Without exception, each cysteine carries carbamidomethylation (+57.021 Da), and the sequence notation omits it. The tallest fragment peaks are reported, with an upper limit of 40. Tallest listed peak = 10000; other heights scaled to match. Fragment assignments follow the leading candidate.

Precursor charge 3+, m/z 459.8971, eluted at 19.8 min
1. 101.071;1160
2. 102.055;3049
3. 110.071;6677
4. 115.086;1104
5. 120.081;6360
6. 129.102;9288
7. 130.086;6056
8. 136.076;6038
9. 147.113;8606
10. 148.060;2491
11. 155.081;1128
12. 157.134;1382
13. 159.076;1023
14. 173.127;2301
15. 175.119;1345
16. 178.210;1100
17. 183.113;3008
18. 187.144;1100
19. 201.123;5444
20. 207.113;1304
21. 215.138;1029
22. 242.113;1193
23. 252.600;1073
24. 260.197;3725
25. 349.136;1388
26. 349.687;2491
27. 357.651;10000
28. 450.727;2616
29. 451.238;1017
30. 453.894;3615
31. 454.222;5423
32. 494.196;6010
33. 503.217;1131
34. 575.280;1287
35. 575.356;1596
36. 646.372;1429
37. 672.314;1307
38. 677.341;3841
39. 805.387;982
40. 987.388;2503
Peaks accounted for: 147.113 = y1 +K, 260.197 = y2 +L, 187.144 = y3++ +L, 575.356 = y5 +SD, 646.372 = y6 +A, 575.280 = y10++, 503.217 = b4, 129.102 = y1-H2O, 130.086 = y1-NH3, 357.651 = b6-H2O++, 987.388 = b9-H2O, 494.196 = b9-H2O++, 102.055 = a1, 201.123 = a2, 453.894 = precursor-H2O+++, 454.222 = precursor-NH3+++, 159.076 = internal AS, 110.071 = immonium H
Proposed sequence: EVHHNDASDLLK
Estimated confidence: 99%
Not ruled out: none
Monoisotopic mass: 1376.6684 Da; Precursor error: +0.7 ppm; Intensity explained: 63%; Backbone bonds with an ion: 7 of 11; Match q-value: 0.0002; Observed mass: 1376.669 Da; Termini: one end was not made by the enzyme; Order not fixed by the main ion series: E1-V2, N5-D6, S8-D9

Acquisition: Sample details: run type: standard; material: synthetic tryptic peptide pool. Recorded with HCD fragmentation (instrument: Orbitrap Fusion ETD). Origin: chemical peptide synthesis.